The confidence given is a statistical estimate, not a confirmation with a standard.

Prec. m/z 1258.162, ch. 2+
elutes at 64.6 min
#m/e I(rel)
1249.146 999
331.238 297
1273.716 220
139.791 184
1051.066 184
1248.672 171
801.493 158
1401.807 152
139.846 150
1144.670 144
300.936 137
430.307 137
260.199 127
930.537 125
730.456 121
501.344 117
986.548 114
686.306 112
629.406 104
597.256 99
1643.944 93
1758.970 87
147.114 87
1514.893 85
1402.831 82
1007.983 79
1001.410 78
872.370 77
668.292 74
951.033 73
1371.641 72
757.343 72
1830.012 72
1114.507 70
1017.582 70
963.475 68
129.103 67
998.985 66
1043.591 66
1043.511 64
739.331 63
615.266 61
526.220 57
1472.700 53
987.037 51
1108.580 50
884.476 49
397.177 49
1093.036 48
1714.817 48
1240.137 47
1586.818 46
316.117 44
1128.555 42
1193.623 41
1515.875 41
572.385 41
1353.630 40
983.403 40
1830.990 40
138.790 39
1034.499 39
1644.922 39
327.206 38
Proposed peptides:
* EGLDEAAAN(deam)ELKETLEATGAAVALK (confidence 99%)
Bond coverage: 23 of 24 | Protein match: Large ribosomal subunit protein bL12 (rplL, A0AB35G103) | Position in protein: 97-121 | Species: Leuconostoc gelidum | Order taken from the database: G2-L3
Fragment ions: 129.103 [y1-H2O] | 147.114 [y1] | 260.199 [y2] | 316.117 [internal-DEA] | 331.238 [y3] | 397.177 [b4-H2O] | 430.307 [y4] | 501.344 [y5] | 526.220 [b5-H2O] | 572.385 [y6] | 597.256 [b6-H2O] | 615.266 [b6] | 629.406 [y7] | 668.292 [b7-H2O] | 686.306 [b7] | 730.456 [y8] | 739.331 [b8-H2O] | 757.343 [b8] | 801.493 [y9] | 872.370 [b9] | 930.537 [y10] | 951.033 [y19 2+] | 963.475 [b19-H2O 2+] | 983.403 [b10-H2O] | 986.548 [y20 2+] | 998.985 [b20-H2O 2+] | 1001.410 [b10] | 1007.983 [b20 2+] | 1034.499 [b21-H2O 2+] | 1043.511 [b21 2+] | 1051.066 [y21 2+] | 1093.036 [b22 2+] | 1108.580 [y22 2+] | 1114.507 [b11] | 1128.555 [b23 2+] | 1144.670 [y12] | 1193.623 [y24 2+] | 1249.146 [precursor-H2O 2+] | 1273.716 [y13] | 1353.630 [b13-H2O] | 1371.641 [b13] | 1401.807 [y14] | 1472.700 [b14] | 1514.893 [y15] | 1643.944 [y16] | 1714.817 [b16] | 1758.970 [y17] | 1830.012 [y18]

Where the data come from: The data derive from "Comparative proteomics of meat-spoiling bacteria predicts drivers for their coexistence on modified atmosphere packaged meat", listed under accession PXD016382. Conditions of this sample: material: bacterial cells; medium: meat simulation medium; time: exponential growth phase. Proteolysis was carried out with trypsin. Recorded with HCD fragmentation (instrument: Q Exactive HF-X).